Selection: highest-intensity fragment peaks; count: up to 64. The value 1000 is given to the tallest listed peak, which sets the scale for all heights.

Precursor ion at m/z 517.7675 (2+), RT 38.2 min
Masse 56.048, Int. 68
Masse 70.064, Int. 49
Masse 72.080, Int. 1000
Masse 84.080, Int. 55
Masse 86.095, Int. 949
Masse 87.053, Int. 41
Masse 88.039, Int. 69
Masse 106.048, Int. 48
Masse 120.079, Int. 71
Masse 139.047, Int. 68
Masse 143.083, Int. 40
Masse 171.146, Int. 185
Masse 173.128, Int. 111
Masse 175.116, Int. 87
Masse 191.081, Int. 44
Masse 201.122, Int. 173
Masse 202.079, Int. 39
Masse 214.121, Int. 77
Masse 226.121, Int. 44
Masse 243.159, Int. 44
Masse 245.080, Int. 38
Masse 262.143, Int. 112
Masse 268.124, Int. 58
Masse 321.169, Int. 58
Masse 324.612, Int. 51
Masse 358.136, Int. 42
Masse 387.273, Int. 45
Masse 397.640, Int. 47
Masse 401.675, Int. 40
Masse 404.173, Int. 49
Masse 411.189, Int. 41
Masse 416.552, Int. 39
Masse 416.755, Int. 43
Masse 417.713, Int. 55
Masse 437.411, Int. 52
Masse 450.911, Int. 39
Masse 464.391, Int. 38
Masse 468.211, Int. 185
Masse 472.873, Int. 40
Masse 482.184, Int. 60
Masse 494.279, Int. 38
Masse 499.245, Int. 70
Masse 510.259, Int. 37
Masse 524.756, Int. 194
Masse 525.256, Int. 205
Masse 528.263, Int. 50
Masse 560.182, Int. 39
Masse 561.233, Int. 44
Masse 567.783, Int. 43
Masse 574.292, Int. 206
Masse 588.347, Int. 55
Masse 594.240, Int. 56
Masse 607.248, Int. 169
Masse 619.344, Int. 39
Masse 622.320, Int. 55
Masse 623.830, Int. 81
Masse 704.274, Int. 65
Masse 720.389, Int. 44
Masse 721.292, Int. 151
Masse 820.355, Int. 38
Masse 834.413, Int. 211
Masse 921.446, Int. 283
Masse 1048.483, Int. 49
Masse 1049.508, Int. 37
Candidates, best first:
1. ISDMNSLVR - very strong, 99%
Molecular formula: C42H75N13O15S
Calculated monoisotopic mass: 1033.5226 Da
Intensity explained: 46%
Bonds covered: 6 of 8
Protein: Chaperonin CPN60-like 2 (L484_005105, W9SI39)
Position in protein: 212-220
Observed mass: 1033.520 Da
Peak annotations: imm(V) 72.080, imm(L/I) 86.095, imm(D) 88.039, a2 173.128, y1 175.116, b2 201.122, y3 387.273, y7++ 417.713, b5 561.233, y5 588.347, y7 834.413, y8 921.446

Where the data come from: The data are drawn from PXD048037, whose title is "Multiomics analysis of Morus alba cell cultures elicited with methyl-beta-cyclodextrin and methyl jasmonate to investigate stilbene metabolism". Sample source (organism): Morus alba. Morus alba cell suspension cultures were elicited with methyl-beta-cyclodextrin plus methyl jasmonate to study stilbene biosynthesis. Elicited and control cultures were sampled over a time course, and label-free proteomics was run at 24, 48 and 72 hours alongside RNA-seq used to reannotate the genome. For digestion, trypsin was used. The measurements used 6550 iFunnel Q-TOF LC/MS as the mass spectrometer and CID for fragmentation.